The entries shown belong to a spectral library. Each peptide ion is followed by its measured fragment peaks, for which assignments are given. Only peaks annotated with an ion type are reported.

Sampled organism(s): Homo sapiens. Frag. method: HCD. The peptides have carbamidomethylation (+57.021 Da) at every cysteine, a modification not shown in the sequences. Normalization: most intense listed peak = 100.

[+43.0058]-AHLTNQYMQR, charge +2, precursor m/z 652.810
223.155	7 (internal HL-CO)
224.113	8 (a2)
251.150	13 (internal HL)
252.108	78 (b2)
365.192	20 (b3)
434.218	6 (y3)
466.240	7 (b4)
586.783	11 (y9-H2O 2+)
587.283	11 (y9-H2O 2+ M+1)
595.789	42 (y9 2+)
597.281	11 (y4)
644.295	16 (precursor-NH3 2+)
725.337	9 (y5)
839.380	28 (y6)
940.428	100 (y7)
1053.512	71 (y8)
Reliability: 99%